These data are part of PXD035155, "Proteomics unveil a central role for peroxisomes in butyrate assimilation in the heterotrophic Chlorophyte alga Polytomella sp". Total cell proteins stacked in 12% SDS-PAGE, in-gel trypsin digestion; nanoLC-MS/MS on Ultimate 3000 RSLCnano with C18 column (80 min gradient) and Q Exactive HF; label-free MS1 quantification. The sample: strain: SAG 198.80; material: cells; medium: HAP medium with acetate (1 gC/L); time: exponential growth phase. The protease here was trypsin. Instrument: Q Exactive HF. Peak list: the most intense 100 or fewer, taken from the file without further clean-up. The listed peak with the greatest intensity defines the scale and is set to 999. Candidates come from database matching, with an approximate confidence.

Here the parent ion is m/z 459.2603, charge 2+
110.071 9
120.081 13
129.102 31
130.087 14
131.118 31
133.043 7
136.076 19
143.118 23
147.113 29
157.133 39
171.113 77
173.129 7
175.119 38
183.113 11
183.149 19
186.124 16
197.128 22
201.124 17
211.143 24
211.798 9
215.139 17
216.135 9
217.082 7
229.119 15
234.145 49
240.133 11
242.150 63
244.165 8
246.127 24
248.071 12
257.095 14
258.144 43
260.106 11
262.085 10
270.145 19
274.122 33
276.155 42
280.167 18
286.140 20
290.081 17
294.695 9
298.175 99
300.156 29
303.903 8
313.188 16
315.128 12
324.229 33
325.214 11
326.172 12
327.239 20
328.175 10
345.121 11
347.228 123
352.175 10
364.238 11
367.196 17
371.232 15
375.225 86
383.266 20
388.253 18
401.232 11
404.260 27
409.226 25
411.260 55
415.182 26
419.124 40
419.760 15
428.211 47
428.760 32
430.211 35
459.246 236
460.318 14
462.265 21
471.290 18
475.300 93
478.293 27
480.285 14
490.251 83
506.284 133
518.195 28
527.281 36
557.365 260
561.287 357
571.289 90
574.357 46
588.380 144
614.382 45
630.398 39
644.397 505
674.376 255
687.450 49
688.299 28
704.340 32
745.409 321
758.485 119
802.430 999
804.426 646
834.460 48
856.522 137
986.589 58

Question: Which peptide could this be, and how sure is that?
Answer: IC(cam)SPIISK
Estimated probability: 99%

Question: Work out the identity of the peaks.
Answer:
147.113 y1
234.145 y2
347.228 y3
557.365 y5
644.397 y6
804.426 y7
274.122 b2
571.289 b5
129.102 y1-H2O
130.087 y1-NH3
216.135 y2-H2O
246.127 a2
280.167 int. SPI-H2O
298.175 int. SPI
324.229 int. PII
345.121 int. C(cam)SP
411.260 int. SPII
133.043 Imm-C(cam)
Looks chimeric with: VC(cam)EEVAVIATKR, charge 3, m/z 458.92; its peaks: y1 175.119, b2 260.106, y3 404.260, y4 475.300, y5 588.380, y6 687.450, b6 688.299, y7 758.485